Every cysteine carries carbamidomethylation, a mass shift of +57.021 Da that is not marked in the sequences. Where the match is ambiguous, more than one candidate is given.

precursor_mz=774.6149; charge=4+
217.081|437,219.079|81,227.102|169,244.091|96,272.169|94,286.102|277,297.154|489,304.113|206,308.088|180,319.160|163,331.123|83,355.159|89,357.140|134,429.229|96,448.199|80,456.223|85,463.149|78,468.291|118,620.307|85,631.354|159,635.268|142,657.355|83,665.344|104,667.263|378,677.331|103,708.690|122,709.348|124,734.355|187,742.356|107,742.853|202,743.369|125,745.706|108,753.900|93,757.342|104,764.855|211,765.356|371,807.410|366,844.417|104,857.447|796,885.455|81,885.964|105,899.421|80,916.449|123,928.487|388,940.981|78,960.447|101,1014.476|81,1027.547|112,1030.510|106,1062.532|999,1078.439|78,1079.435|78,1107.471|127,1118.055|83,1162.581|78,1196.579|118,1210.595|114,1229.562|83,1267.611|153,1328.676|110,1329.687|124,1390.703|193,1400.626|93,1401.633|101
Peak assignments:
272.169  y2+
468.291  y4+
631.354  y5+
857.447  y7+
429.229  y7++
928.487  y8+
1027.547  y9+
1390.703  y12+
885.455  y16++
1062.532  y19++
708.690  y19+++
1210.595  y22++
807.410  y22+++
217.081  b2+
304.113  b3+
743.369  y6-NH3+
1118.055  y20-NH3++
286.102  b3-H2O+
357.140  b4-H2O+
227.102  internal EP
244.091  internal AGD
297.154  internal PAQ
331.123  internal SAGD
355.159  internal QPE
885.964  y16++ 13C
Best match: SESAGDEPAQPEQGHGKPEHVAPEYPVPR [very likely]
Mods: none | Backbone bonds with an ion: 12 of 28 | Taxon: Danio rerio | Measured neutral mass: 3094.430 Da | Order taken from the database: S1-E2, A4-E7, P8-Q10, P11-Q13, G14-K17, P18-H20, P23-E24, P26-V27, P28-R29

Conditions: Sample source (organism): Danio rerio. Sample conditions: material: whole brain homogenate. Digestion protease: trypsin. Note that the instrument was Q Exactive.